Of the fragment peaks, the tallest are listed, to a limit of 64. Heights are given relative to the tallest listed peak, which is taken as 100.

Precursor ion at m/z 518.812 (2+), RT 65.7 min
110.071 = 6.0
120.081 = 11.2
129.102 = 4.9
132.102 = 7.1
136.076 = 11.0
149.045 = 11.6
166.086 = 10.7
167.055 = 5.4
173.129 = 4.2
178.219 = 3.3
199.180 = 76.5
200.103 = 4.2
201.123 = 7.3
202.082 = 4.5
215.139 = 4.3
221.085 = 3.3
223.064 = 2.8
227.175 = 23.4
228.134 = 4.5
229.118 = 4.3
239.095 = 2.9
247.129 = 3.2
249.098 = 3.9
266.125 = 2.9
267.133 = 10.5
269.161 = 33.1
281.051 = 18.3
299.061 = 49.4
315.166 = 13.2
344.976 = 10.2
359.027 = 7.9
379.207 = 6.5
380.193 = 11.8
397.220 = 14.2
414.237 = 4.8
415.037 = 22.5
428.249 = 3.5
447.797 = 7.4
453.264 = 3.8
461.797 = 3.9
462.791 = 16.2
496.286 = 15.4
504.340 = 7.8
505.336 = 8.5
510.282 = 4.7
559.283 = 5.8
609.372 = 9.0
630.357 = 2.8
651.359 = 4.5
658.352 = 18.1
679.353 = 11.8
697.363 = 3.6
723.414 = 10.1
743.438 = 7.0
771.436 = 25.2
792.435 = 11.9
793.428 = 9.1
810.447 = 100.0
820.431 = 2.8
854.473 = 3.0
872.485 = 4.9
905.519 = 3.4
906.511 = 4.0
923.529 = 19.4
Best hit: ILSNLVQHI
Posterior probability: 0.99
Could also be: none in contention
Explained intensity: 53%
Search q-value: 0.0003
Protein's organism: Homo sapiens
Residues whose order the peaks leave open: none
Ions assigned:
110.071 = 6.0 (Imm-H)
120.081 = 11.2 (?)
129.102 = 4.9 (?)
132.102 = 7.1 (y1)
136.076 = 11.0 (?)
149.045 = 11.6 (?)
166.086 = 10.7 (?)
167.055 = 5.4 (?)
173.129 = 4.2 (internal LS-CO)
178.219 = 3.3 (?)
199.180 = 76.5 (a2)
200.103 = 4.2 (?)
201.123 = 7.3 (internal LS)
202.082 = 4.5 (internal SN)
215.139 = 4.3 (?)
221.085 = 3.3 (?)
223.064 = 2.8 (?)
227.175 = 23.4 (b2)
228.134 = 4.5 (internal NL)
229.118 = 4.3 (?)
239.095 = 2.9 (?)
247.129 = 3.2 (?)
249.098 = 3.9 (?)
266.125 = 2.9 (internal QH)
267.133 = 10.5 (?)
269.161 = 33.1 (y2)
281.051 = 18.3 (?)
299.061 = 49.4 (?)
315.166 = 13.2 (internal LSN)
344.976 = 10.2 (?)
359.027 = 7.9 (?)
379.207 = 6.5 (y3-H2O)
380.193 = 11.8 (y3-NH3)
397.220 = 14.2 (y3)
414.237 = 4.8 (internal SNLV)
415.037 = 22.5 (?)
428.249 = 3.5 (b4)
447.797 = 7.4 (?)
453.264 = 3.8 (b8(2+))
461.797 = 3.9 (?)
462.791 = 16.2 (?)
496.286 = 15.4 (y4)
504.340 = 7.8 (?)
505.336 = 8.5 (?)
510.282 = 4.7 (?)
559.283 = 5.8 (?)
609.372 = 9.0 (y5)
630.357 = 2.8 (?)
651.359 = 4.5 (?)
658.352 = 18.1 (?)
679.353 = 11.8 (?)
697.363 = 3.6 (?)
723.414 = 10.1 (y6)
743.438 = 7.0 (?)
771.436 = 25.2 (?)
792.435 = 11.9 (y7-H2O)
793.428 = 9.1 (?)
810.447 = 100.0 (y7)
820.431 = 2.8 (?)
854.473 = 3.0 (?)
872.485 = 4.9 (?)
905.519 = 3.4 (b8)
906.511 = 4.0 (y8-NH3)
923.529 = 19.4 (y8)

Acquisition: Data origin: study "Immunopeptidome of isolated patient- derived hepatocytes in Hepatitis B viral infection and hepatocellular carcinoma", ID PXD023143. Sampled organism(s): Homo sapiens. Recorded for this sample: extract: HLA-I bound peptides (immunoprecipitation). Note that the peptides were measured with no protease digestion. Run on Orbitrap Fusion Lumos, fragmented with HCD.